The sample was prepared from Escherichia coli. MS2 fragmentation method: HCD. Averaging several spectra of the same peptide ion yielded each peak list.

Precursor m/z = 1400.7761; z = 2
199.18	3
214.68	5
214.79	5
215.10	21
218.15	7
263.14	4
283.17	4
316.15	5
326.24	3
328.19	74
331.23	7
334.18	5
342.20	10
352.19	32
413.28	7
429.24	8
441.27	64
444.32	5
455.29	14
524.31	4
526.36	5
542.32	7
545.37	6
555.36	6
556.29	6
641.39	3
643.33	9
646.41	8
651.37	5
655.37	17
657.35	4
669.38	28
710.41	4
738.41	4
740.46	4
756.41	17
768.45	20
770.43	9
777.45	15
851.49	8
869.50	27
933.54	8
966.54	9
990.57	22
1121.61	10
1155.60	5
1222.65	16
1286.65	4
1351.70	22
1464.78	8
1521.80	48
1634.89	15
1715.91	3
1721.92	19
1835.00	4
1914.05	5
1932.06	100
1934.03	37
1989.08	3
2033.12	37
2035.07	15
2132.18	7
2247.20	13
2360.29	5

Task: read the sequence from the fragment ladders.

Precursor (2+) at m/z 1400.7761: neutral mass 2799.538 Da.

y series (read from the C-terminus; start 19.018, water plus a proton):
y2 218.15: +199.13 = a gap that may be A + K (this step gives no order)
y3 331.23: +113.08 = L/I
y4 444.32: +113.09 = L/I
y5 545.37: +101.05 = T
y6 646.41: +101.04 = T
y7 777.45: +131.04 = M
y(n) 933.54: +156.09 = a gap that may be R, or G + V (this step gives no order)
y(n) 990.57: +57.03 = G
y(n) 1121.61: +131.04 = M
y(n) 1222.65: +101.04 = T
y(n) 1351.70: +129.05 = E
y(n) 1464.78: +113.08 = L/I
y(n) 1521.80: +57.02 = G
y(n) 1634.89: +113.09 = L/I
y(n) 1721.92: +87.03 = S
y(n) 1835.00: +113.08 = L/I
y(n) 1932.06: +97.06 = P
y(n) 2033.12: +101.06 = T
y(n) 2132.18: +99.06 = V
y(n) 2247.20: +115.02 = D
y(n) 2360.29: +113.09 = L/I
Subtracting the last y ion from MH+: 440.25 = an unresolved gap

b series (read from the N-terminus; start 1.007, a proton):
b2 215.10: +214.09 = a gap that may be D + V (this step gives no order)
b3 328.19: +113.09 = L/I
b4 441.27: +113.08 = L/I
b6 669.38: +228.11 = a gap that may be D + L/I, or E + V, or M + P (this step gives no order)
b7 768.45: +99.07 = V
b8 869.50: +101.05 = T

Putting the steps together: {214.09}LLLDVTPLSLGLETMG{156.09}MTTLL{199.13}. This is not a full sequence. Read L as L or I.

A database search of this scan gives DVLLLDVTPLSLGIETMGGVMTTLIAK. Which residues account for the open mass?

214.09 Da is DV, whose residues add up to 214.095.
156.09 Da is GV, whose residues add up to 156.090.
199.13 Da is AK, whose residues add up to 199.132.
The whole peptide comes to 2799.538 Da, against 2799.538 measured.

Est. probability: 99%
Identified fragments:
215.10	b2
218.15	y2
316.15	internal DVT
326.24	internal VLL
328.19	b3
331.23	y3
342.20	internal LLD
413.28	a4
429.24	internal LDVT
441.27	b4
444.32	y4
455.29	internal LLLD
545.37	y5
641.39	a6
646.41	y6
651.37	b6-H2O
669.38	b6
740.46	a7
768.45	b7
777.45	y7
851.49	b8-H2O
869.50	b8
933.54	y9
990.57	y10
1121.61	y11
1222.65	y12
1351.70	y13
1464.78	y14
1521.80	y15
1634.89	y16
1721.92	y17
1835.00	y18
1914.05	y19-H2O
1932.06	y19
2033.12	y20
2132.18	y21
2247.20	y22
2360.29	y23